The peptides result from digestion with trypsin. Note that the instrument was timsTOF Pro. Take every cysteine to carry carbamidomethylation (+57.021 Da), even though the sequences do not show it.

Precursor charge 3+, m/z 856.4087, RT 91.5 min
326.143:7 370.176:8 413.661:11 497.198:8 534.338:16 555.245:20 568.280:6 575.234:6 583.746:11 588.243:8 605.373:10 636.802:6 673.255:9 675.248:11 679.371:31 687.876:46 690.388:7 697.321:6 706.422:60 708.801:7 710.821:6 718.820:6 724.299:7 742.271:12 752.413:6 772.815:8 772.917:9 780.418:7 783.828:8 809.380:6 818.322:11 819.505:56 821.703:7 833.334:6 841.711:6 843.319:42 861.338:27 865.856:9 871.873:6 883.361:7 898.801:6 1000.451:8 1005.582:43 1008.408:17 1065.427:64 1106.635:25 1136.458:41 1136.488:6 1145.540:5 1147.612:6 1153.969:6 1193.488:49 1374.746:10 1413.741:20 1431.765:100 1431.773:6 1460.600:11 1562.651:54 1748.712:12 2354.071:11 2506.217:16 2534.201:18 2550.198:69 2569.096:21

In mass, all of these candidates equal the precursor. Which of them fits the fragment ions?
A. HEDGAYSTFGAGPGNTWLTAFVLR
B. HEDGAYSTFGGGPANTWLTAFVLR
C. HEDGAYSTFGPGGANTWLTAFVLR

HEDGAYSTFGAGPGNTWLTAFVLR, option A. The b and y ions that match come to 18 for A, 13 for B and 13 for C.

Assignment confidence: 99%
Ions assigned:
int(GPGN): 326.143
y4: 534.338
b12-H2O²⁺: 588.243
y5: 605.373
b6: 673.255
y12-NH3²⁺: 679.371
y12²⁺: 687.876
y6: 706.422
b7-H2O: 742.271
b16-H2O²⁺: 772.815
y15²⁺: 780.418
y7: 819.505
a8: 833.334
b8-H2O: 843.319
b8: 861.338
b17-H2O²⁺: 865.856
y8: 1005.582
b9: 1008.408
b10: 1065.427
y9: 1106.635
b11: 1136.458
b12: 1193.488
y12: 1374.746
y13-H2O: 1413.741
y13: 1431.773
b16: 1562.651
b17: 1748.712